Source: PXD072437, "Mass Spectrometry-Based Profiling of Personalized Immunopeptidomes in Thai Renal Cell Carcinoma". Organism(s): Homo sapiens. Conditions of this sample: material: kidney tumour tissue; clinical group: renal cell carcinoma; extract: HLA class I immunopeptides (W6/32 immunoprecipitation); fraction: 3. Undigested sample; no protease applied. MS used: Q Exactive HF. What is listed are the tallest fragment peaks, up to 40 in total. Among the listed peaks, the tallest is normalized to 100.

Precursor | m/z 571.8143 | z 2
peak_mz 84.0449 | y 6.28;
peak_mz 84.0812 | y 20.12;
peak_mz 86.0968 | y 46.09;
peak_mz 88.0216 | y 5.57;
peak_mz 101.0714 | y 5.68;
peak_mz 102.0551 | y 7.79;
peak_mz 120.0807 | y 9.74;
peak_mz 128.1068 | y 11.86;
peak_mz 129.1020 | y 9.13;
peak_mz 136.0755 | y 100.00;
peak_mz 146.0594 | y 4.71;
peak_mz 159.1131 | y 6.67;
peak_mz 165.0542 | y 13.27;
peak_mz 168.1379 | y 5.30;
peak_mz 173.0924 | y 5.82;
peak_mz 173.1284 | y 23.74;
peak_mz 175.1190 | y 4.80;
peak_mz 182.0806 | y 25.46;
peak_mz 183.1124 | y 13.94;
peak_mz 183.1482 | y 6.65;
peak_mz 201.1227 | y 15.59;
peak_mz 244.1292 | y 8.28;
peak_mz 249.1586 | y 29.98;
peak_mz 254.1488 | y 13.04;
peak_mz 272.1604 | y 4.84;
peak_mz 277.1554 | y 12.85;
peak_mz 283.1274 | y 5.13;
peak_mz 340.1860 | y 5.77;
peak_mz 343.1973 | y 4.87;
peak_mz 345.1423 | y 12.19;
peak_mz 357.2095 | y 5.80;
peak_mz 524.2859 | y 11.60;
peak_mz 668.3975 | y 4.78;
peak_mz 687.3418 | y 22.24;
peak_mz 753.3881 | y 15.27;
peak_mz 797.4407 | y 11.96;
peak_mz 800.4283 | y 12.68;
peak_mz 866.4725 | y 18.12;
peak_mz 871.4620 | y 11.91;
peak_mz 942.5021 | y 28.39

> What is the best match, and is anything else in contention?
VTAALYSVYR
Assignment confidence: 99%

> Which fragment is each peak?
136.0755 Y immonium; 86.0968 L/I immonium; 249.1586 internal LY-CO; 942.5021 y8; 173.1284 a2; 687.3418 y5; 201.1227 b2; 183.1124 b2-H2O; 254.1488 b3-H2O; 277.1554 internal LY; 800.4283 y6; 871.4620 y7; 524.2859 y4; 244.1292 internal TAA; 173.0924 internal TA; 357.2095 internal TAAL; 343.1973 b4; 272.1604 b3; 175.1190 y1

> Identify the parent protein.
Mitochondrial ubiquitin ligase activator of NFKB 1 (MUL1, Q969V5), residues 21 to 30.